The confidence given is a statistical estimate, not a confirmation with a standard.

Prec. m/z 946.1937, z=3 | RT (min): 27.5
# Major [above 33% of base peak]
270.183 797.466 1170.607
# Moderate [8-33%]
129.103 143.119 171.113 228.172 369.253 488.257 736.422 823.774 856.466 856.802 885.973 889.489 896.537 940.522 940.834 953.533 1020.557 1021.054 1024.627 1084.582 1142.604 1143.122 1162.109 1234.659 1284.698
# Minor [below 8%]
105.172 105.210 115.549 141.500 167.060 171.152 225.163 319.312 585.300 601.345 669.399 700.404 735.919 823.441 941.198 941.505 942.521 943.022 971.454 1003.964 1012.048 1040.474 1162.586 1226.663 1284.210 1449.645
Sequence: AVVVKGDGAGVLGQDANNFKVPVINAAGR, probability 99%
PTMs: none | Molecular formula: C124H206N38O38 | Theoretical neutral mass: 2835.5355 Da | Precursor mass error: +8.4 ppm | Backbone bonds with an ion: 15 of 28 | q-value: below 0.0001 | Protein match: YkuS family protein (DEACI_1930, A0A8S0XBI4) | Taxon: Acididesulfobacillus acetoxydans | Observed mass: 2835.559 Da | Order not fixed by the main ion series: A1-V2, G6-D7, G8-A9, G10-V11, G13-D15, A16-F19, N25-R29
Marked peaks: b9 at 797.466; b3 at 270.183; y24^2+ at 1170.607; b21^2+ iso1 at 1021.054; y25^2+ at 1234.659; b2 at 171.113; y26^3+ iso1 at 856.802; y9 at 896.537; b4 at 369.253; y22^2+ at 1084.582; int(VK) at 228.172; y10 at 1024.627; y27^3+ at 889.489; b21^2+ at 1020.557; y17^2+ at 885.973; y24-17^2+ at 1162.109; parent-17^3+ at 940.522; a2 at 143.119; b11 at 953.533; y26^3+ at 856.466; y14^2+ iso1 at 736.422; y5 at 488.257; b7 at 669.399; y18^2+ iso1 at 943.022; y6 at 601.345; b21-17^2+ at 1012.048; y26^2+ at 1284.210; y7 at 700.404; y14^2+ at 735.919; y18^2+ at 942.521

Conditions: Origin (species): Acididesulfobacillus acetoxydans. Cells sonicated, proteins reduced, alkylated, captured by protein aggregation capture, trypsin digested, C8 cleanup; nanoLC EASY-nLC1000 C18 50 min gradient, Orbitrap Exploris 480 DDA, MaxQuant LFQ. Conditions of this sample: strain: DSM 29876; material: cells; medium: anoxic basal medium with glycerol and yeast extract; time: mid-exponential phase; treatment: nitrate as electron acceptor (20 mM nitrate). The proteins underwent trypsin digestion. Instrument used: Orbitrap Exploris 480. Fragmentation used: HCD.